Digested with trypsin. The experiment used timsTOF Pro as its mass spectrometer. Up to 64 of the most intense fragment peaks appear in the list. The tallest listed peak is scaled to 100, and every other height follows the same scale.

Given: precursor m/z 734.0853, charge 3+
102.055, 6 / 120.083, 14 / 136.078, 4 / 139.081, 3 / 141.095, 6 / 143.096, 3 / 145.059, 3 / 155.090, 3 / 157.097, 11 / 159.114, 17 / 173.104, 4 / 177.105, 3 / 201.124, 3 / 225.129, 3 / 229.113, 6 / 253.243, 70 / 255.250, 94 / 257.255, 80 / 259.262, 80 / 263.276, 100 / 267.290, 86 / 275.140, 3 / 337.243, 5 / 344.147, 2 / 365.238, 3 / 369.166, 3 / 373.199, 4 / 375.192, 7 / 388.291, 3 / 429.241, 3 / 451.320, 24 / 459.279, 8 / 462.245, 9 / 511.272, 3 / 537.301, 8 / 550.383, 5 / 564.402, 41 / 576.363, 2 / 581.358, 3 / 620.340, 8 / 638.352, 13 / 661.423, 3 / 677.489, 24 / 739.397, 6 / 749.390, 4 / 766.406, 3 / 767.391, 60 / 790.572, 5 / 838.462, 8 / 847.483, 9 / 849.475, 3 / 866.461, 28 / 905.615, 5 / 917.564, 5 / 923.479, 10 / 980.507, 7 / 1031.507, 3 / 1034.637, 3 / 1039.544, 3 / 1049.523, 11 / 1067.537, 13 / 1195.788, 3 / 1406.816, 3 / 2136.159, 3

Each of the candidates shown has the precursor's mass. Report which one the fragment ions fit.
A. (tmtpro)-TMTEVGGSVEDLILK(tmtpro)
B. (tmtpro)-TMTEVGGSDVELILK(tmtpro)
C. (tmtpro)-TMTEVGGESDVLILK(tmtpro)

(tmtpro)-TMTEVGGSVEDLILK(tmtpro), labeled A.

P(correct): 99%
Fragment annotation:
451.320  y1
564.402  y2
677.489  y3
790.572  y4
905.615  y5
1034.637  y6
537.301  b2
638.352  b3
767.391  b4
866.461  b5
923.479  b6
980.507  b7
1067.537  b8
620.340  b3-H2O
749.390  b4-H2O
1049.523  b8-H2O
739.397  a4
838.462  a5
1039.544  a8
344.147  int VED
102.055  immonium E